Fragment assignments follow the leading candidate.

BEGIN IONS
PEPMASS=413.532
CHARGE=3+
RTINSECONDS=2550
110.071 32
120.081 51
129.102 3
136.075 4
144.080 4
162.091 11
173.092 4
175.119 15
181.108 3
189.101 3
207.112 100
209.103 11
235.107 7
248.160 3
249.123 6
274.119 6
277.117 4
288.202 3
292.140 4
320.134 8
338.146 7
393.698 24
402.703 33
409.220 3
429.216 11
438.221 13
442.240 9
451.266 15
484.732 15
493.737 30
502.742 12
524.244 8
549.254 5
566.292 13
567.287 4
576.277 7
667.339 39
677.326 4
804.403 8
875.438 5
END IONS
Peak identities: 207.112: a2, 120.081: Imm-F, 667.339: y5, 402.703: y6++, 110.071: Imm-H, 493.737: y8-H2O++, 393.698: y6-H2O++, 175.119: y1, 451.266: y3, 438.221: y7++, 566.292: y4, 502.742: y8++, 429.216: y7-H2O++, 209.103: int. AH, 804.403: y6, 320.134: int. EAH-H2O, 338.146: int. EAH, 576.277: y9++, 235.107: b2, 249.123: int. FE-CO, 875.438: y7, 277.117: int. FE, 136.075: Imm-Y, 181.108: int. AH-CO, 288.202: y2
Best hit: SFEAHTDYIR, 0.99
Chemical formula: C55H79N15O18
Matched intensity: 84%
Bonds covered: 9 of 9
Observed mass: 1237.574 Da
Order not shown by the fragments: none

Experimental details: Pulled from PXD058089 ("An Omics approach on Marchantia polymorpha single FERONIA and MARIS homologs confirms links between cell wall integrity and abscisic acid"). Origin (species): Marchantia polymorpha. Sample conditions: run type: fraction series; material: thallus with rhizoids; pooled conditions: Tak-1, Tak-2, Mpfer-1, Mpmri-1; extract: strong cation exchange fractionation; fraction: SCX fraction 8. Enzyme used for proteolysis: trypsin. Fragmentation by HCD; spectra measured on Q Exactive Plus.